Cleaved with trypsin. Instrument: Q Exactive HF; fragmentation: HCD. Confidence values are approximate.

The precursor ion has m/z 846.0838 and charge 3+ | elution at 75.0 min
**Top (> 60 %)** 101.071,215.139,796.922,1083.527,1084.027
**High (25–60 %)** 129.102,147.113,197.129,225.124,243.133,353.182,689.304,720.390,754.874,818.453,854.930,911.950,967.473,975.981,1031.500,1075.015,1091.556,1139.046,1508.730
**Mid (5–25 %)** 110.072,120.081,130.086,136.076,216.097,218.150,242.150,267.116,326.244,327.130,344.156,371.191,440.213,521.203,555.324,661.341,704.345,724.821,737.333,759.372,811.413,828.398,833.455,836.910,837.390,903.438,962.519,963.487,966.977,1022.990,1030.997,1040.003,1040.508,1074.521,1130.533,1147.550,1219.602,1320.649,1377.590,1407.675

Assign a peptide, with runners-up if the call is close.
ELQSQQNSITSTQEELNSLCRK
Probability correct: 99%

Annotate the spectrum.
147.113 y1
720.390 y6
833.455 y7
962.519 y8
1091.556 y9
1219.602 y10
1320.649 y11
1407.675 y12
704.345 y12++
1508.730 y13
754.874 y13++
811.413 y14++
854.930 y15++
911.950 y16++
975.981 y17++
1040.003 y18++
1083.527 y19++
1147.550 y20++
243.133 b2
371.191 b3
828.398 b7
129.102 y1-H2O
130.086 y1-NH3
1074.521 y9-NH3
903.438 y16-NH3++
966.977 y17-H2O++
967.473 y17-NH3++
1030.997 y18-H2O++
1031.500 y18-NH3++
1075.015 y19-NH3++
1139.046 y20-NH3++
225.124 b2-H2O
353.182 b3-H2O
440.213 b4-H2O
215.139 a2
216.097 int(QS)
242.150 int(LQ)
344.156 int(QSQ)
101.071 imm Q
1040.508 y18++ 13C
1084.027 y19++ 13C

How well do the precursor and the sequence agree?
Error in ppm: +2.4 (calculated m/z 846.0818).

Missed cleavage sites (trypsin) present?
Uncut after R21; total 1.